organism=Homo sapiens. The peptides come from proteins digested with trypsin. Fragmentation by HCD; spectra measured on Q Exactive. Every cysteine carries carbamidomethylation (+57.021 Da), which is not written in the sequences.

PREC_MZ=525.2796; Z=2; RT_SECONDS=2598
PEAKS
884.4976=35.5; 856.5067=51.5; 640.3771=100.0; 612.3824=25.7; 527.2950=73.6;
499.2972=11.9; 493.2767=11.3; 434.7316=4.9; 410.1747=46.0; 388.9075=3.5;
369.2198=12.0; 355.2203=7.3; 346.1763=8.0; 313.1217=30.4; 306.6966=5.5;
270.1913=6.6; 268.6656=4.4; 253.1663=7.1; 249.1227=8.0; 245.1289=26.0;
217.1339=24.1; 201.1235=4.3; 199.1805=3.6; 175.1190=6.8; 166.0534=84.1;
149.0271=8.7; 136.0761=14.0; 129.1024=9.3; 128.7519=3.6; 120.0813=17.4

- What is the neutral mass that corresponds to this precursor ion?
  1048.545 Da, the result of (m/z minus 1.00728) times 2.

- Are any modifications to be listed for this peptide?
  Yes - oxidation on M8.

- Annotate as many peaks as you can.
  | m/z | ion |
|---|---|
| 120.08 | imm. F |
| 166.05 | y1 |
| 217.13 | int PF-CO |
| 245.13 | int PF |
| 249.12 | y2-CH4SO |
| 253.17 | b2-NH3 |
| 270.19 | b2 |
| 313.12 | y2 |
| 346.18 | y3-CH4SO |
| 369.22 | b6++ |
| 410.17 | y3 |
| 493.28 | p-CH4SO++ |
| 499.30 | a4 |
| 527.30 | b4 |
| 612.38 | a5 |
| 640.38 | b5 |
| 856.51 | a7 |
| 884.50 | b7 |

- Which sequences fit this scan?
  IRQELPFM(+15.99)
Assignment confidence: secure
Other contenders: none

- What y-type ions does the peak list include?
  y1, y2 and y3.

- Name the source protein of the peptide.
  Adenylosuccinate lyase (ADSL, P30566), residues 373 to 380.